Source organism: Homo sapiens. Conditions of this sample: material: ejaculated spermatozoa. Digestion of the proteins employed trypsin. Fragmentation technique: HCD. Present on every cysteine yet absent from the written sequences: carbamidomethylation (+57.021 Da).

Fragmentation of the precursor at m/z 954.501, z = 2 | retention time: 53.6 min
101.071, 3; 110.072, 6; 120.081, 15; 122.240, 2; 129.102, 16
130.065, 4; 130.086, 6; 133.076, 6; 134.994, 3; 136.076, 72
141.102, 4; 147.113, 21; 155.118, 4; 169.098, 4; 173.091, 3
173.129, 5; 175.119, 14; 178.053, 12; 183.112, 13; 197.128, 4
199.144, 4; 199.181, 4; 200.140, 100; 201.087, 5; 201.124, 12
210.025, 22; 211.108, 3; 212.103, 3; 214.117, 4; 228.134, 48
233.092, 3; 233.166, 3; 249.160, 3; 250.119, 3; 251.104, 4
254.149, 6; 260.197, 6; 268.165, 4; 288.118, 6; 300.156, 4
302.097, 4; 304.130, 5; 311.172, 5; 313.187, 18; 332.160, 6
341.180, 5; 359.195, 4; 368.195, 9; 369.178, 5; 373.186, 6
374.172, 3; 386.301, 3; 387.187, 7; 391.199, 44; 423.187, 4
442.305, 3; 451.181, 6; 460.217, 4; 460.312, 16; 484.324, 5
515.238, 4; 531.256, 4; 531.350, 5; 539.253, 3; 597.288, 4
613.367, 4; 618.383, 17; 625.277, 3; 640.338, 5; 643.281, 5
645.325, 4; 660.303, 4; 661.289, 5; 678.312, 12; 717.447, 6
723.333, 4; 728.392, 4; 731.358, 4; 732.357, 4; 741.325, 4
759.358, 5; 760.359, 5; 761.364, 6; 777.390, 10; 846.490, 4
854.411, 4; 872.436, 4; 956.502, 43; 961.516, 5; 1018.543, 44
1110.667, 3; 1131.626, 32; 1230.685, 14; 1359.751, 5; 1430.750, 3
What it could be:
  NLYSAEVIGDEVSASLIK (prob. 99%)
Modified residues: none
Molecular formula: C84H138N20O30
Monoisotopic mass: 1906.9888 Da
Taxon: Homo sapiens
Observed mass: 1906.987 Da
Peak identities: y1-H2O+ = 129.102 | y1-NH3+ = 130.086 | immonium Y = 136.076 | y1+ = 147.113 | AE-CO internal = 173.091 | SL-CO internal = 173.129 | SL-H2O internal = 183.112 | a2+ = 200.140 | AE internal = 201.087 | SL internal = 201.124 | b2-NH3+ = 211.108 | b2+ = 228.134 | YS-H2O internal = 233.092 | YS internal = 251.104 | y2+ = 260.197 | SAE internal = 288.118 | AEV internal = 300.156 | GDE internal = 302.097 | SASL internal = 359.195 | b3-H2O+ = 373.186 | b3-NH3+ = 374.172 | SAEV internal = 387.187 | b3+ = 391.199 | y4-H2O+ = 442.305 | YSAE internal = 451.181 | b4-H2O+ = 460.217 | y4+ = 460.312 | b5-H2O+ = 531.256 | y5+ = 531.350 | y6+ = 618.383 | b6-H2O+ = 660.303 | b6-NH3+ = 661.289 | b6+ = 678.312 | y7+ = 717.447 | b7-H2O+ = 759.358 | b7-NH3+ = 760.359 | b7+ = 777.390 | y8+ = 846.490 | b8-H2O+ = 872.436 | y9+ = 961.516 | y10+ = 1018.543 | y11+ = 1131.626 | y12+ = 1230.685 | y13+ = 1359.751 | y14+ = 1430.750